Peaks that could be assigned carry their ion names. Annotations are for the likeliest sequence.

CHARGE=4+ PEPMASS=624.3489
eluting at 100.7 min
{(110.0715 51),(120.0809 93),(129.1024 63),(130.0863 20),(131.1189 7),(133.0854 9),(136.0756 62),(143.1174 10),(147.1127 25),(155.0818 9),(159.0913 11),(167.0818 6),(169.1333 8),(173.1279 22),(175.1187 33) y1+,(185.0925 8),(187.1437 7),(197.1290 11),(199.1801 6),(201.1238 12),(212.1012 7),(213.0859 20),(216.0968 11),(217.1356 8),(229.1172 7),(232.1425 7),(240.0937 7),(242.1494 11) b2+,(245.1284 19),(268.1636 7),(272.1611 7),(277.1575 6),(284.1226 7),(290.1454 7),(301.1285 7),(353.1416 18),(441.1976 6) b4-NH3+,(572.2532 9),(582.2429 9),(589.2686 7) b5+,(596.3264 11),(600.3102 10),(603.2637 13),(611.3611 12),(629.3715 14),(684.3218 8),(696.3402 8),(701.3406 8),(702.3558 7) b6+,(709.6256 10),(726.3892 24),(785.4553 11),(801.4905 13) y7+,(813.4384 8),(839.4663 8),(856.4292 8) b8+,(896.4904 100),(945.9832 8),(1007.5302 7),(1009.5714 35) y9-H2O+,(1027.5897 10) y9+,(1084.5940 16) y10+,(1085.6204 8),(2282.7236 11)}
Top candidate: QITDMLPGIISQLGPEGVTQLKR - good
Modifications: none
Molecular formula: C109H188N30O34S
Calculated mass: 2493.3625 Da
Cleavages seen: 8 of 22
Protein's organism: Apis mellifera

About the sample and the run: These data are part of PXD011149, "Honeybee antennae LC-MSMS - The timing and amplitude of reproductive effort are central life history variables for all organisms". The sample originates from Apis mellifera. Nurse bee antennae homogenized in liquid nitrogen, urea/thiourea/CHAPS lysis, trypsin digestion, high pH reversed-phase fractionation into 7 fractions; nano-LC-MS/MS on Q Exactive HF with EASY-nLC 1200; label-free quantification in PEAKS. Proteins were digested with trypsin.